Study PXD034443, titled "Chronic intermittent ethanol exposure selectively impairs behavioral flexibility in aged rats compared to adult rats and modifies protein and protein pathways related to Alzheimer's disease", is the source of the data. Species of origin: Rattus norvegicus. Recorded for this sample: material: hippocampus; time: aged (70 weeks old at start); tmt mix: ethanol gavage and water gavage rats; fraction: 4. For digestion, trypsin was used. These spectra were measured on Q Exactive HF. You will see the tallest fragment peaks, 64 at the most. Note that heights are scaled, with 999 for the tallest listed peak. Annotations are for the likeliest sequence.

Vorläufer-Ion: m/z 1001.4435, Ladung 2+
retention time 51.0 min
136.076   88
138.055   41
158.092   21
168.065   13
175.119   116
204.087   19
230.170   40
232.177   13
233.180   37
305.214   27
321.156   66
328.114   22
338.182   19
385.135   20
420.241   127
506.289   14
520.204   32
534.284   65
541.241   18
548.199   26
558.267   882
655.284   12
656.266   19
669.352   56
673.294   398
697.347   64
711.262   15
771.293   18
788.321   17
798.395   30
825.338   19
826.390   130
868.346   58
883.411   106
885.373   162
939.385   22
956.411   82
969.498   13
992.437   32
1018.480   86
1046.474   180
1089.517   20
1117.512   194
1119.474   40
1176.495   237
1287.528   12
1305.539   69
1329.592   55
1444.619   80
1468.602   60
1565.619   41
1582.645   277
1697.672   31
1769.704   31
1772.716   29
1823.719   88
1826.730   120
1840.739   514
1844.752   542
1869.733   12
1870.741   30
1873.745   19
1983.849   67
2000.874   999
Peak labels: {"y1": 175.119, "y2": 338.182, "y4": 558.267, "y5": 673.294, "y6": 788.321, "y7": 885.373, "y8": 956.411, "y9": 1119.474, "y10": 1176.495, "y11": 1305.539, "y12": 1468.602, "y13": 1582.645, "b1": 420.241, "b2": 534.284, "b3": 697.347, "b4": 826.390, "b5": 883.411, "b6": 1046.474, "b7": 1117.512, "b9": 1329.592, "b10": 1444.619, "y1-NH3": 158.092, "y2-NH3": 321.156, "y4-NH3": 541.241, "y5-H2O": 655.284, "y5-NH3": 656.266, "y6-NH3": 771.293, "y7-NH3": 868.346, "y8-NH3": 939.385, "y11-H2O": 1287.528, "y13-NH3": 1565.619, "a2": 506.289, "a3": 669.352, "a4": 798.395, "a6": 1018.480, "a7": 1089.517, "prec-H2O^2": 992.437, "internal-PN(deam)D": 328.114, "internal-PN(deam)DG": 385.135, "internal-PN(deam)DGY": 548.199, "internal-PN(deam)DGYY": 711.262, "Y immonium": 136.076, "tag ion": 305.214}
Best candidate: (tmtpro)-DNYEGYAPN(deam)DGYYR
Estimated probability: 0.99
Other contenders: none close
Modifications: a TMTpro tag on the N-terminus and deamidation on N9
Bonds covered: 12 of 13
Protein match: Synaptic vesicle glycoprotein 2B (Sv2b, Q63564)
Residues: 8-21
Species: Rattus norvegicus